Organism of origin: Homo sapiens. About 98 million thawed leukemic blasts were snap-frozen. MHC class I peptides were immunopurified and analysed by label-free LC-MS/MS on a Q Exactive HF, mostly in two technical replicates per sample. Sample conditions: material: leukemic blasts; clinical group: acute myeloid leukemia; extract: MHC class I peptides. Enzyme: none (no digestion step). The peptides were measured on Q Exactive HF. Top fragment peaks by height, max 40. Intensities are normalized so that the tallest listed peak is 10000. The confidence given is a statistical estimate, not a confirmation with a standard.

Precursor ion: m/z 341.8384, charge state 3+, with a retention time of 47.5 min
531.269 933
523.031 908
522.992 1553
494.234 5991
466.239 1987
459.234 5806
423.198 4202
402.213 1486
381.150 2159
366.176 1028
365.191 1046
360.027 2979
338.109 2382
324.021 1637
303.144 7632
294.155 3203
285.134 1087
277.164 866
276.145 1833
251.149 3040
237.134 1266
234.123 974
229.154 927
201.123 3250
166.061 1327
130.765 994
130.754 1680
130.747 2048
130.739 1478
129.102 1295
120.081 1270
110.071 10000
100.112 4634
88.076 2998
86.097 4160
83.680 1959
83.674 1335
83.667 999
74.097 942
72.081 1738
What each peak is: y2 +HF 303.144 | y3 +V 402.213 | y4 +G 459.234 | b2 +IH 251.149 | b3 +D 366.176 | b4 +G 423.198 | b5 +A 494.234 | y2-H2O 285.134 | a5 466.239 | VH internal 237.134 | GVH internal 294.155 | AGVH internal 365.191 | HDGA internal 381.150 | Imm-V 72.081 | Imm-L/I 86.097 | Imm-H 110.071 | Imm-F 120.081
Putative peptide: IHDGAAGVHF
Estimated confidence: 0.99
Alternative assignments: none close
Precursor error: -0.0 ppm | Backbone bonds with an ion: 7 of 9 | Protein match: Heterogeneous nuclear ribonucleoprotein F (HNRNPF, P52597) | Measured neutral mass: 1022.493 Da | Order not fixed by the main ion series: I1-H2, H9-F10